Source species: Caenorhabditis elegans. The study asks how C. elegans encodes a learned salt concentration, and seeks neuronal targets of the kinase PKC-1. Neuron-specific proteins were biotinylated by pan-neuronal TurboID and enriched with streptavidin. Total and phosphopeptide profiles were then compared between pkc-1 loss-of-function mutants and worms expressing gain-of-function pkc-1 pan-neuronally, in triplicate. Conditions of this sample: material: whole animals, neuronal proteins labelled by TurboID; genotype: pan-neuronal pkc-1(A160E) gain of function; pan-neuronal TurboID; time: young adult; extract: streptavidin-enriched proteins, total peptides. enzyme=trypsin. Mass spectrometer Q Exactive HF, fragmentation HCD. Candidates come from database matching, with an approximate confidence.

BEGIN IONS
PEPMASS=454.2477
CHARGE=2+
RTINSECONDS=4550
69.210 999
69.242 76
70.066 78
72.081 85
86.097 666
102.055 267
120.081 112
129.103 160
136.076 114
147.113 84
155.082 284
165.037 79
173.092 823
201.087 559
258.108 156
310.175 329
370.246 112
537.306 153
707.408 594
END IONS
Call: AEGLGGIYK [99%]
Mods: none
Formula: C41H66N10O13
Matched intensity: 68%
Bond coverage: 5 of 8
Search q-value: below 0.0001
Residues whose order the peaks leave open: A1-E2, G5-I7
Annotated peaks: 173.092 -> a2; 86.097 -> immonium L/I; 707.408 -> y7; 201.087 -> b2; 310.175 -> y2; 102.055 -> immonium E; 129.103 -> y1-H2O; 258.108 -> b3; 537.306 -> y5; 136.076 -> immonium Y; 147.113 -> y1